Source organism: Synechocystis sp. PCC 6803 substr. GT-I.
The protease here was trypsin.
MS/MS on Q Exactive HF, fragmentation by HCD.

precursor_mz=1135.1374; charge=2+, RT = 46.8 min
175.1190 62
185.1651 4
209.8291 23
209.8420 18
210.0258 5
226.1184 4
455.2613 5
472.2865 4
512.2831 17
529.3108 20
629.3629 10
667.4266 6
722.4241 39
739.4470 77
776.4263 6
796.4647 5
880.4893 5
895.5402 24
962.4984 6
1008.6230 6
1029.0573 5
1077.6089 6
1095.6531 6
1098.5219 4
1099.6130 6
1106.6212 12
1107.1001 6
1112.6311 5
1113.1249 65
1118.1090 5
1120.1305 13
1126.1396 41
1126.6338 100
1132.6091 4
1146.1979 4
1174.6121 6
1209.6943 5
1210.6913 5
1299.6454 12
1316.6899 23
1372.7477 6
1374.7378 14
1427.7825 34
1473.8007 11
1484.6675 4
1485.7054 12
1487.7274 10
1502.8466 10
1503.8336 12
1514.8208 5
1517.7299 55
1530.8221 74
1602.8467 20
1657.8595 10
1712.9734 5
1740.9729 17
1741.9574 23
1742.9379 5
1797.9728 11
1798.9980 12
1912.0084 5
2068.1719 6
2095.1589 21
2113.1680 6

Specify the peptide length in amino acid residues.
It contains 21 residues.

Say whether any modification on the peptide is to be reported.
None.

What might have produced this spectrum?
VLQGLRETYNSLGVPIGPTVR, high, 99%

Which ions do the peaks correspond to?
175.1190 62 y1
185.1651 4 a2
209.8291 23 ?
209.8420 18 ?
210.0258 5 ?
226.1184 4 ?
455.2613 5 y4-NH3
472.2865 4 y4
512.2831 17 y5-NH3
529.3108 20 y5
629.3629 10 ?
667.4266 6 b6
722.4241 39 y7-NH3
739.4470 77 y7
776.4263 6 ?
796.4647 5 b7
880.4893 5 b8-NH3
895.5402 24 y9
962.4984 6 ?
1008.6230 6 y10
1029.0573 5 y19^2
1077.6089 6 ?
1095.6531 6 y11
1098.5219 4 ?
1099.6130 6 ?
1106.6212 12 ?
1107.1001 6 ?
1112.6311 5 ?
1113.1249 65 ?
1118.1090 5 ?
1120.1305 13 ?
1126.1396 41 prec-H2O^2
1126.6338 100 prec-NH3^2
1132.6091 4 ?
1146.1979 4 ?
1174.6121 6 b10
1209.6943 5 y12
1210.6913 5 y12 M+1
1299.6454 12 ?
1316.6899 23 ?
1372.7477 6 y13
1374.7378 14 b12
1427.7825 34 ?
1473.8007 11 y14
1484.6675 4 ?
1485.7054 12 ?
1487.7274 10 ?
1502.8466 10 ?
1503.8336 12 ?
1514.8208 5 ?
1517.7299 55 ?
1530.8221 74 b14
1602.8467 20 y15
1657.8595 10 ?
1712.9734 5 a16
1740.9729 17 b16
1741.9574 23 ?
1742.9379 5 ?
1797.9728 11 b17
1798.9980 12 ?
1912.0084 5 y18-NH3
2068.1719 6 ?
2095.1589 21 b20
2113.1680 6 ?